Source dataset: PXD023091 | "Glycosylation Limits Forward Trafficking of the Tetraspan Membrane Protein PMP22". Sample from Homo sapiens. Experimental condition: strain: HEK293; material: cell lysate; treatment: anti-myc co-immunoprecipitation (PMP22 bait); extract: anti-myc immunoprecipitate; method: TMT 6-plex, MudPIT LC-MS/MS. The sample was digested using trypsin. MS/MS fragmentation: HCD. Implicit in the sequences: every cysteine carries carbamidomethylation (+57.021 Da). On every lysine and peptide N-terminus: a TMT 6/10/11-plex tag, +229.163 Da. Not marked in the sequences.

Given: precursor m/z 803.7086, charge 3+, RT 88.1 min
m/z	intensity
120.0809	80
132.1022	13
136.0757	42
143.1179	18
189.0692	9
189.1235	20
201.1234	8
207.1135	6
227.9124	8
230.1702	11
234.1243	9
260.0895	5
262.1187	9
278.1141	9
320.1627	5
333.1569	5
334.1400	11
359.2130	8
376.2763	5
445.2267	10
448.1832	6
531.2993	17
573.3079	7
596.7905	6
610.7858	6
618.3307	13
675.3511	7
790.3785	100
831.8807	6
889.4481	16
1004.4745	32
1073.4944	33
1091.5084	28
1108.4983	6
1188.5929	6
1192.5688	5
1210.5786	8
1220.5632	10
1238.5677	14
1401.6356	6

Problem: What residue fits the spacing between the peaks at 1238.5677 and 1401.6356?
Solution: The two peaks differ by 163.0679; this matches tyrosine (Y), residue mass 163.0633.

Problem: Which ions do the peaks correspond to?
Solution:
- b6+, 790.3785
- imm. F, 120.0809
- imm. Y, 136.0757
- b9-H2O+, 1073.4944
- b8+, 1004.4745
- b9+, 1091.5084
- y2+, 189.1235
- b3+, 531.2993
- b7+, 889.4481
- b10+, 1238.5677
- y1+, 132.1022
- b4+, 618.3307
- cleaved tag, 230.1702
- internal-FAD, 334.1400
- b10-H2O+, 1220.5632
- internal-MG, 189.0692
- internal-YN, 278.1141
- internal-NF-CO, 234.1243
- internal-NF, 262.1187
- b1+, 359.2130
- a10+, 1210.5786
- b5+, 675.3511
- internal-NFAD, 448.1832
- b11+, 1401.6356
- internal-SGD, 260.0895
- internal-NFA, 333.1569
- y3+, 320.1627

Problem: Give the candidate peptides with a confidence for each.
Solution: ETASGDVDSFYNFADIQMGI
Posterior probability: 99%
Runners-up: none found

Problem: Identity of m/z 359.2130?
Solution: Ion: b1+. m/z: 359.2130. Corresponds to the first residue (E), charge 1+.

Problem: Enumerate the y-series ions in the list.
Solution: y1, y2 and y3.

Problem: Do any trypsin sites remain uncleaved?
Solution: It has none.

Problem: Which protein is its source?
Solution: Protein XRP2 (RP2, O75695), residues 331 to 350.